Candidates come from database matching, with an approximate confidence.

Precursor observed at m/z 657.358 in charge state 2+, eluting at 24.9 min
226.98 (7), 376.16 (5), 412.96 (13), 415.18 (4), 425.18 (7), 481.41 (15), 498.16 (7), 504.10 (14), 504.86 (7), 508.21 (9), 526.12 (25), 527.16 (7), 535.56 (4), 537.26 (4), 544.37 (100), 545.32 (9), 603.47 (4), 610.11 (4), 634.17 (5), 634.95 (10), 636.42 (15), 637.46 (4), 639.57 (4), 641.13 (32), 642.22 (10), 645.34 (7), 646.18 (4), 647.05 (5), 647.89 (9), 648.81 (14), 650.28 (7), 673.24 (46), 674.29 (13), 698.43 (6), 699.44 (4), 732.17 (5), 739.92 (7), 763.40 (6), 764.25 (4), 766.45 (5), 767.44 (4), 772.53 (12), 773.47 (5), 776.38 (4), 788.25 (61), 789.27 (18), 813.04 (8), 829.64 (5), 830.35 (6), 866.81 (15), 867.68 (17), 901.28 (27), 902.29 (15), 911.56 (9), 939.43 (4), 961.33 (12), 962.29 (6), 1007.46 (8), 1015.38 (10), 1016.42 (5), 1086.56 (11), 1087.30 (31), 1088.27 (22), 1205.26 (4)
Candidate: LLWLDPTVDGGK
ID confidence: highly likely
Modifications: none
Elemental formula: C61H96N14O18
Theoretical neutral mass: 1312.7027 Da
Intensity explained: 57%
Bonds covered: 5 of 11
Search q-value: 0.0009
Precursor neutral mass: 1312.701 Da
Identified fragments:
544.37,y10++
788.25,y8+
673.24,y7+
641.13,b5+
1087.30,y10+
901.28,y9+
526.12,b4+
1088.27,y10+ iso1
789.27,y8+ iso1
902.29,y9+ iso1
674.29,y7+ iso1
412.96,b3+
642.22,b5+ iso1
508.21,b4-H2O+
498.16,a4+
527.16,b4+ iso1
226.98,b2+
376.16,y4+

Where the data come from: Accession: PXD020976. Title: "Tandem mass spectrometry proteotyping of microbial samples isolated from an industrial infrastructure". Enzyme used for proteolysis: trypsin. Data were collected on LTQ Orbitrap. Fragments were measured at unit resolution, so match them within 0.5 m/z.